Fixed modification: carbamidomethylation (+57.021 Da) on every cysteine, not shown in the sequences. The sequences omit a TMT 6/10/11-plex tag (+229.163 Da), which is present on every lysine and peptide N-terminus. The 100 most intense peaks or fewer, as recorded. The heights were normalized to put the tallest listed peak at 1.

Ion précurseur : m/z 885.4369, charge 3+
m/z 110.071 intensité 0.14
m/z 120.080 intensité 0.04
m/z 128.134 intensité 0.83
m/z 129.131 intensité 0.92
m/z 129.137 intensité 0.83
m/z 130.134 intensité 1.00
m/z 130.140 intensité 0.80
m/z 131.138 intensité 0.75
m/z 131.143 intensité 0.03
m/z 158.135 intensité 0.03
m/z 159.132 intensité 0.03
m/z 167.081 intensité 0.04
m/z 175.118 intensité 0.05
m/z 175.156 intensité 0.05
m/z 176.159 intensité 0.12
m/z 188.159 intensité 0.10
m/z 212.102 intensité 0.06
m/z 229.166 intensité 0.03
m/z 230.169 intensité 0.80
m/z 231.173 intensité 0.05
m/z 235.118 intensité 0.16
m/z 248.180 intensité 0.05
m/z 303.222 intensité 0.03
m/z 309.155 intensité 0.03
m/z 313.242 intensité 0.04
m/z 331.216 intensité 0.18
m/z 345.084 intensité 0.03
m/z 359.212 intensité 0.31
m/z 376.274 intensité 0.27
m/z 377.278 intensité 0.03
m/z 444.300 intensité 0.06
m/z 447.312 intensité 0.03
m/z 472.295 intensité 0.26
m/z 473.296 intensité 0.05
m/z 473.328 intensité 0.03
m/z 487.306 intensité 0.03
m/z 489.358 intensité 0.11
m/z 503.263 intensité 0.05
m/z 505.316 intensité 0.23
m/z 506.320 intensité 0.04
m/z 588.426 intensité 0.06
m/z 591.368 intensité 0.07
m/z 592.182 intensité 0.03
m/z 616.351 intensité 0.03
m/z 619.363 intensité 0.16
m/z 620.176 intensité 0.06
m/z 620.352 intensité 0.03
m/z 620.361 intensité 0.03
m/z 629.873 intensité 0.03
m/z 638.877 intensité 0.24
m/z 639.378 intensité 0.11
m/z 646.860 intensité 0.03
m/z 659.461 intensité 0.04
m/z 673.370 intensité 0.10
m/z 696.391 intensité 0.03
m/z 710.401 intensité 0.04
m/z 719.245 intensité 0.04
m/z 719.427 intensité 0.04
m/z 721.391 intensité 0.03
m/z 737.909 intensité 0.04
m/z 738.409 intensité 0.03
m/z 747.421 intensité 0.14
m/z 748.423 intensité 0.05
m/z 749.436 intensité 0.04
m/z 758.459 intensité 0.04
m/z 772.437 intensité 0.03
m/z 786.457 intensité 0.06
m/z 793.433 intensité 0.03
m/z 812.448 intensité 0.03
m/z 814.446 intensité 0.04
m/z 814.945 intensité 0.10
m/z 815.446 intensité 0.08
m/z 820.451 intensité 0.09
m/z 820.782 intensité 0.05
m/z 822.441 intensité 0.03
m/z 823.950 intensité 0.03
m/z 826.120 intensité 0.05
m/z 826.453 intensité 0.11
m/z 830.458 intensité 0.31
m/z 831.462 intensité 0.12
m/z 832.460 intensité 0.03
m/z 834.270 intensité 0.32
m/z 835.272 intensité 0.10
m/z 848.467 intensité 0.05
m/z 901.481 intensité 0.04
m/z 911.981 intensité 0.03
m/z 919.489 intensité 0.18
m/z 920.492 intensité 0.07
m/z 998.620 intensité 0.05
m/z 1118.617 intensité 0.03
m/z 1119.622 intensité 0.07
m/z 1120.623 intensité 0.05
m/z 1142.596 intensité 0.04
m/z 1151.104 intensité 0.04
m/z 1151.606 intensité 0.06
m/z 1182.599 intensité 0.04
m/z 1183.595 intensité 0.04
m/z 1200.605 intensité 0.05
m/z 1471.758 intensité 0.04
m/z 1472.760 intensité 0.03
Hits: {"ELFQT[+79.9663]PGT[+79.9663]DKPTTDEK": 0.99}
Modified residues: phosphorylation on T5 and phosphorylation on T8
Elemental formula: C102[13C]12H185N22[15N]3O42P2
Theoretical neutral mass: 2653.2898 Da
Matched intensity: 74%
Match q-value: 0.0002
Protein: Proliferation marker protein Ki-67 (MKI67, P46013)
Residues: 2321-2336
Taxon: Homo sapiens
Measured neutral mass: 2653.289 Da
Residues the ladder does not order: T5-T8, T13-D14
Labelled peaks: 130.13 = reporter ion; 129.13 = reporter ion; 128.13 = reporter ion; 129.14 = reporter ion; 230.17 = cleaved tag; 130.14 = reporter ion; 131.14 = reporter ion; 830.46 = b5-H3PO4+; 359.21 = b1+; 376.27 = y1+; 472.30 = b2+; 638.88 = y7++; 505.32 = y2+; 331.22 = a1+; 919.49 = y6+; 619.36 = b3+; 747.42 = b4+; 831.46 = b5-H3PO4+ isotope; 639.38 = y7++ isotope; 814.95 = y11-H3PO4++; 815.45 = y11-H3PO4++ isotope; 920.49 = y6+ isotope; 591.37 = a3+; 444.30 = a2+; 231.17 = cleaved tag isotope; 473.30 = b2+ isotope; 748.42 = b4+ isotope; 120.08 = immonium F; 901.48 = y6-H2O+; 737.91 = y9-H3PO4++; 506.32 = y2+ isotope; 719.43 = a4+; 721.39 = y4+; 620.36 = b3+ isotope; 377.28 = y1+ isotope; 738.41 = y9-H3PO4++ isotope; 487.31 = y2-H2O+; 131.14 = reporter ion; 629.87 = y7-H2O++; 696.39 = y8++; 832.46 = b5-H3PO4+ 2nd isotope; 822.44 = y5+

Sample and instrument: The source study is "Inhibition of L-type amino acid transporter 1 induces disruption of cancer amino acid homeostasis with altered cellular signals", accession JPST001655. This one is from Homo sapiens. Sample conditions: material: biliary tract cancer cells; strain: KKU-213; time: 30 min; extract: Fe(III)-IMAC phosphopeptide enrichment. Cleavage enzyme: trypsin. Data acquired on Q Exactive.